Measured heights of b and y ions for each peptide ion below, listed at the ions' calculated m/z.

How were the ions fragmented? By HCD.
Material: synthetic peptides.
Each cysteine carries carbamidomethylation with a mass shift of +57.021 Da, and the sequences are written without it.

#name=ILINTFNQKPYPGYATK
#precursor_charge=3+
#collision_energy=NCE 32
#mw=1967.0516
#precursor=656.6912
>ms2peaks
> 147.113/170 "y1+"
> 227.175/929 "b2+"
> 248.160/200 "y2+"
> 318.671/20 "y6++"
> 319.198/170 "y3+"
> 340.259/30 "b3+"
> 454.302/20 "b4+"
> 482.261/60 "y4+"
> 512.777/20 "y9++"
> 539.282/60 "y5+"
> 633.828/90 "y11++"
> 636.335/889 "y6+"
> 707.362/140 "y12++"
> 757.886/230 "y13++"
> 799.398/70 "y7+"
> 814.907/490 "y14++"
> 871.449/619 "y15++"
> 896.451/999 "y8+"
> 927.991/190 "y16++"
> 1024.546/200 "y9+"
> 1152.605/50 "y10+"
> 1266.648/120 "y11+"
> 1413.716/40 "y12+"
> 1514.764/30 "y13+"

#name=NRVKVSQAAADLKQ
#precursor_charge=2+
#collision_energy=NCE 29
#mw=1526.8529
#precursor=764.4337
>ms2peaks
> 147.076/120 "y1+"
> 271.151/60 "b2+"
> 275.171/500 "y2+"
> 370.220/60 "b3+"
> 388.255/340 "y3+"
> 442.259/20 "b8++"
> 477.778/70 "b9++"
> 498.315/80 "b4+"
> 503.282/90 "y4+"
> 513.296/60 "b10++"
> 570.810/909 "b11++"
> 574.320/70 "y5+"
> 597.383/140 "b5+"
> 627.352/370 "b12++"
> 645.357/50 "y6+"
> 684.415/50 "b6+"
> 691.399/999 "b13++"
> 716.394/40 "y7+"
> 812.474/90 "b7+"
> 883.511/120 "b8+"
> 931.484/70 "y9+"
> 954.548/160 "b9+"
> 1025.585/170 "b10+"
> 1030.553/30 "y10+"
> 1140.612/909 "b11+"
> 1158.648/20 "y11+"
> 1253.696/440 "b12+"
> 1257.716/30 "y12+"
> 1381.791/50 "b13+"

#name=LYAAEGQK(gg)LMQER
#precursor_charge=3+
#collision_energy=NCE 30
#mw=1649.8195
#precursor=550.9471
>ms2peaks
> 175.119/220 "y1+"
> 277.155/500 "b2+"
> 304.162/180 "y2+"
> 348.192/130 "b3+"
> 419.229/30 "b4+"
> 432.220/430 "y3+"
> 459.745/90 "y6++"
> 488.248/40 "b8++"
> 523.774/80 "y7++"
> 548.271/40 "b5+"
> 552.285/330 "y8++"
> 563.261/789 "y4+"
> 616.806/230 "y9++"
> 652.325/420 "y10++"
> 676.345/689 "y5+"
> 687.843/999 "y11++"
> 769.375/320 "y12++"
> 918.483/370 "y6+"
> 975.489/30 "b8+"
> 1046.541/80 "y7+"
> 1103.563/280 "y8+"
> 1232.605/60 "y9+"
> 1303.642/30 "y10+"

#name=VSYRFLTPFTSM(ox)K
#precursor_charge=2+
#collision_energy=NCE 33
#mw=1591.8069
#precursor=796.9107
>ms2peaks
> 147.113/549 "y1+"
> 187.108/70 "b2+"
> 294.148/310 "y2+"
> 381.180/310 "y3+"
> 482.228/80 "y4+"
> 482.766/120 "b8++"
> 506.272/200 "b4+"
> 556.300/70 "b9++"
> 606.824/60 "b10++"
> 653.341/130 "b5+"
> 726.349/330 "y6+"
> 766.425/270 "b6+"
> 827.397/60 "y7+"
> 867.472/999 "b7+"
> 1111.594/370 "b9+"
> 1212.641/280 "b10+"
> 1299.673/170 "b11+"

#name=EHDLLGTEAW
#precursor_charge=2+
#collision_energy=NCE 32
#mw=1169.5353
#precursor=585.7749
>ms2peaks
> 205.097/999 "y1+"
> 267.109/120 "b2+"
> 276.134/350 "y2+"
> 382.136/300 "b3+"
> 495.220/360 "b4+"
> 608.304/250 "b5+"
> 665.325/120 "b6+"
> 766.373/170 "b7+"
> 895.416/210 "b8+"
> 966.453/220 "b9+"

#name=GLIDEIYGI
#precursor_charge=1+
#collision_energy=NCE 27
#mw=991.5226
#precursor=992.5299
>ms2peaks
> 171.113/60 "b2+"
> 189.123/20 "y2+"
> 284.197/120 "b3+"
> 352.187/150 "y3+"
> 399.224/170 "b4+"
> 465.271/40 "y4+"
> 528.266/999 "b5+"
> 641.350/370 "b6+"
> 804.414/140 "b7+"
> 861.435/70 "b8+"

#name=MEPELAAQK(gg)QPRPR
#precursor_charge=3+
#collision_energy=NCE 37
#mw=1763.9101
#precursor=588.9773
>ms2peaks
> 175.119/90 "y1+"
> 261.090/140 "b2+"
> 272.172/90 "y2+"
> 448.265/30 "y6++"
> 512.294/40 "y7++"
> 525.326/60 "y4+"
> 547.812/250 "y8++"
> 583.331/450 "y9++"
> 639.873/819 "y10++"
> 704.394/619 "y11++"
> 752.921/999 "y12++"
> 895.522/30 "y6+"
> 1094.618/30 "y8+"